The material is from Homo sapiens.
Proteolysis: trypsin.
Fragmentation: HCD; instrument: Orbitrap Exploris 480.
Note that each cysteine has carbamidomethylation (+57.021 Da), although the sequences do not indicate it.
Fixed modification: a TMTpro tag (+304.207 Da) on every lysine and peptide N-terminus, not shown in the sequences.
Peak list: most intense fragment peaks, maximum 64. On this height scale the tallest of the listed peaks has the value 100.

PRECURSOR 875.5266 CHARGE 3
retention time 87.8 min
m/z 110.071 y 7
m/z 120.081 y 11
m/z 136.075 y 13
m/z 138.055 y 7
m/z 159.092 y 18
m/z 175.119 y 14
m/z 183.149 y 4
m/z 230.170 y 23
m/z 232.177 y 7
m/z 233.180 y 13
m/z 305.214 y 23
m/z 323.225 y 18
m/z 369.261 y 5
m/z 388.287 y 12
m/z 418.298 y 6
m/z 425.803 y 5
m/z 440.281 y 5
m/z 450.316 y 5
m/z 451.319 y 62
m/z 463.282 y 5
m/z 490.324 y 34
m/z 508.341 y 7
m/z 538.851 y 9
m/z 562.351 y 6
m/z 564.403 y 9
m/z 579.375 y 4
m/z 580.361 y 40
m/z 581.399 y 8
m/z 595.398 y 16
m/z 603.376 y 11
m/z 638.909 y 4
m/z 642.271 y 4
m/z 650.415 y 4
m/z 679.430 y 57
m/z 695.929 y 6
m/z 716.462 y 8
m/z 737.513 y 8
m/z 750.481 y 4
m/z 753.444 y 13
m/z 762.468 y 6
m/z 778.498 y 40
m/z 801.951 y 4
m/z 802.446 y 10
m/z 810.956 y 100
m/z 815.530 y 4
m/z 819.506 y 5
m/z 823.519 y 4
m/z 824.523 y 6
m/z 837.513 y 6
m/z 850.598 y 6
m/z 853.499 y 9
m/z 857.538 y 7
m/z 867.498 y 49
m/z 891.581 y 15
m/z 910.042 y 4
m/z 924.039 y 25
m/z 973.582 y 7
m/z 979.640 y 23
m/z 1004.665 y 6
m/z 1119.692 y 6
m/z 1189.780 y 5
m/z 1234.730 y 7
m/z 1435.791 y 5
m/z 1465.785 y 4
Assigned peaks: 451.319 [y1] | 580.361 [y2] | 679.430 [y3] | 778.498 [y4] | 891.581 [y5] | 1004.665 [y6] | 1119.692 [y7] | 1234.730 [y8] | 1435.791 [y10] | 737.513 [b1] | 369.261 [b1++] | 850.598 [b2] | 425.803 [b2++] | 979.640 [b3] | 490.324 [b3++] | 538.851 [b4++] | 1189.780 [b5] | 595.398 [b5++] | 638.909 [b6++] | 695.929 [b7++] | 753.444 [b8++] | 810.956 [b9++] | 867.498 [b10++] | 924.039 [b11++] | 973.582 [b12++] | 562.351 [y2-H2O] | 801.951 [b9-H2O++] | 802.446 [b9-NH3++] | 642.271 [int(PISNDD)] | 305.214 [tag ion]
Peptide: KLEPISNDDLLVVEK (0.99)
Formula: C100[13C]21H205N21[15N]6O35
Theoretical neutral mass: 2623.5618 Da
Matched intensity: 68%
Bonds covered: 14 of 14
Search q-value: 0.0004
From protein: Myoferlin (MYOF, Q9NZM1)
Measured neutral mass: 2623.558 Da
Stretches of unproven order: none